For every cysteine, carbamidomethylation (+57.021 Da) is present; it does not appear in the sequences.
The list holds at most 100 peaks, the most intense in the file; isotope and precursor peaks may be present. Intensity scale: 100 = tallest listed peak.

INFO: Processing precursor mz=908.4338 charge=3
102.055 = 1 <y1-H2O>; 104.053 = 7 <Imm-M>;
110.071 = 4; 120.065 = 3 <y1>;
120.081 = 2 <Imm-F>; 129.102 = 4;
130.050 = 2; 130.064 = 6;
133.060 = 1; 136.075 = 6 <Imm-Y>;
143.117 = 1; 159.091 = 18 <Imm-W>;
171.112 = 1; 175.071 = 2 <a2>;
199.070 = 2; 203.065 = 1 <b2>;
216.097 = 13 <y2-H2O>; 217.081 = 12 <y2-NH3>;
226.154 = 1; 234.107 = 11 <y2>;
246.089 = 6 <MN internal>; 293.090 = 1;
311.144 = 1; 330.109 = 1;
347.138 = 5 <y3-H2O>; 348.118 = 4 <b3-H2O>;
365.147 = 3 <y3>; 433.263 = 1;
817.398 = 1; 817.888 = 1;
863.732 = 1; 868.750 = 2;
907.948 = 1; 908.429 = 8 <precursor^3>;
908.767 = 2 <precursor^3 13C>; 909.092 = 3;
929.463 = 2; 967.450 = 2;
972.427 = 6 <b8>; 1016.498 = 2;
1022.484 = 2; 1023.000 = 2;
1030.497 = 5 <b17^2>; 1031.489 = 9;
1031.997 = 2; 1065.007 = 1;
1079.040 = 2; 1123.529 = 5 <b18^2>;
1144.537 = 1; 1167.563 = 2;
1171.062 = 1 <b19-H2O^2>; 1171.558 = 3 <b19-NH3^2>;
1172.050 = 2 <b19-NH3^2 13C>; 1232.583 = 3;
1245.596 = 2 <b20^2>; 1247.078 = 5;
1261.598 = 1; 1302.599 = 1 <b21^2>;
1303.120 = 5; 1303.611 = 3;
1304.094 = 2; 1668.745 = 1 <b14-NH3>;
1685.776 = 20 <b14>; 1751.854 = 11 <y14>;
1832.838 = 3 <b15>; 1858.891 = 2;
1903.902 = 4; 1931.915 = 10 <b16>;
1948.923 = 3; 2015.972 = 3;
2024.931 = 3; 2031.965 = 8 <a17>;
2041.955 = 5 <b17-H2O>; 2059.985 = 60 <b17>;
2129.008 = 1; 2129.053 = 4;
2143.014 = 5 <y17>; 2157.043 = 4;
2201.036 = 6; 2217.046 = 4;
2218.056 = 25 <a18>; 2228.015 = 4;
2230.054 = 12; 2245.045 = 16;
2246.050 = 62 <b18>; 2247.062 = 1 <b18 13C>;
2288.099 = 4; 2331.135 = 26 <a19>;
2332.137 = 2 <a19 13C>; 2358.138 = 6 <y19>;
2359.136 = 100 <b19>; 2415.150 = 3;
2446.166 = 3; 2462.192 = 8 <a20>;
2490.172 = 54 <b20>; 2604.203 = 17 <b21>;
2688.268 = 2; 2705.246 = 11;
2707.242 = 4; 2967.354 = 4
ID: SDYSKYLDSRRAQDFVQWLMNT, 0.99
Explained intensity: 76%
Bond coverage: 12 of 21
Neutral mass: 2722.280 Da
Order taken from the database: S1-D2, S4-K5, Y6-D8, S9-D14

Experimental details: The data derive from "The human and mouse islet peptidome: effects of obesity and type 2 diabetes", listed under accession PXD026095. Organisms in this study: Homo sapiens and Mus musculus. Digestion enzyme: none used. Spectrometer: Q Exactive.